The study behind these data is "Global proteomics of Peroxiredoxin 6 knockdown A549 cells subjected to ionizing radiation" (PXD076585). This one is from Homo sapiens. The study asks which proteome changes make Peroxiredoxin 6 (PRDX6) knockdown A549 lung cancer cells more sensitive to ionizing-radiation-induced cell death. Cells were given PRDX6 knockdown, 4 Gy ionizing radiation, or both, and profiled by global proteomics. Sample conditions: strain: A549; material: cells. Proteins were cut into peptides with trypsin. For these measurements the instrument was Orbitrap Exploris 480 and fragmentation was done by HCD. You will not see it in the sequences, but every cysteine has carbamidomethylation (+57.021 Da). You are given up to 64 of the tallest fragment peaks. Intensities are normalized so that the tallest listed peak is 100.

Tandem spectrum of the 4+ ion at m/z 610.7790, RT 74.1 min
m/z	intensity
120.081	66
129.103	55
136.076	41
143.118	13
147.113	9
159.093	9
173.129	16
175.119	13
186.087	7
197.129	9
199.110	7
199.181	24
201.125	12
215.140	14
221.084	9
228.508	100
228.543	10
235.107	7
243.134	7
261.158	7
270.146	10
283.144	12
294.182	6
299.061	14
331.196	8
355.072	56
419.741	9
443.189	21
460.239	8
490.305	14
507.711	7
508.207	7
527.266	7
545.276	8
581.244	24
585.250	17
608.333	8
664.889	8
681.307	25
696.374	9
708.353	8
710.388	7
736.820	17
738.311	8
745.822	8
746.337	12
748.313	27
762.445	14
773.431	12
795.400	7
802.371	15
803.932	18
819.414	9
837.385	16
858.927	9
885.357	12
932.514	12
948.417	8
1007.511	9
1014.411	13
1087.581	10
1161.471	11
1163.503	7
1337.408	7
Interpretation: VGMKEYELESLFEHYCYSR
Confidence: confident
Theoretical neutral mass: 2439.0875 Da
Precursor mass error: -0.3 ppm
Species: Homo sapiens
Residues the ladder does not order: V1-E5, Y6-E7, S10-L11, C16-S18
Assigned peaks:
- y1, 175.119
- y4, 585.250
- y5, 748.313
- y6, 885.357
- y6(2+), 443.189
- y7, 1014.411
- y7(2+), 507.711
- y8, 1161.471
- y8(2+), 581.244
- y10(2+), 681.307
- y11(2+), 745.822
- y12(2+), 802.371
- y14(2+), 948.417
- b5, 545.276
- b7, 837.385
- y11-H2O(2+), 736.820
- b5-H2O, 527.266
- a2, 129.103
- internal SL-CO, 173.129
- internal SL, 201.125
- internal EL-CO, 215.140
- internal EL, 243.134
- imm F, 120.081
- imm Y, 136.076